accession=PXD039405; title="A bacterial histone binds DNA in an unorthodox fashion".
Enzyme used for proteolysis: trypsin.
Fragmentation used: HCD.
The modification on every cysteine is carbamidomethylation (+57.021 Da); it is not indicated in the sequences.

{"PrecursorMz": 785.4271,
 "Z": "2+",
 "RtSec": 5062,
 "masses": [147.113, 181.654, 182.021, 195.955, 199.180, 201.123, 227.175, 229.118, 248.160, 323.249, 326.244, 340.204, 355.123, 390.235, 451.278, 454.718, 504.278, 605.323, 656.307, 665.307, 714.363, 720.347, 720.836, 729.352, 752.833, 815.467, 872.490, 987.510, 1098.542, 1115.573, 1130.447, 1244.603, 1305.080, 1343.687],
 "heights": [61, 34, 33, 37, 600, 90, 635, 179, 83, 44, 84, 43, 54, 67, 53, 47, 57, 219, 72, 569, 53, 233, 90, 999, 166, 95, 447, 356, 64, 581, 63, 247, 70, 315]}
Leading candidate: IIVEGAN(+0.98)GPITNAATK
Assignment confidence: 0.99
Formula: C68H116N18O24
Bond coverage: 11 of 15
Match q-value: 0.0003
Protein's organism: Bdellovibrio bacteriovorus
Neutral mass: 1568.840 Da
Order not shown by the fragments: G5-A6, P9-I10
Assigned peaks:
* 147.113 = y(1)
* 248.160 = y(2)
* 390.235 = y(4)
* 504.278 = y(5)
* 605.323 = y(6)
* 815.467 = y(8)
* 872.490 = y(9)
* 987.510 = y(10)
* 1115.573 = y(12)
* 1244.603 = y(13)
* 1343.687 = y(14)
* 227.175 = b(2)
* 326.244 = b(3)
* 1098.542 = y(12)-NH3
* 199.180 = a(2)
* 201.123 = internal VE-CO
* 229.118 = internal VE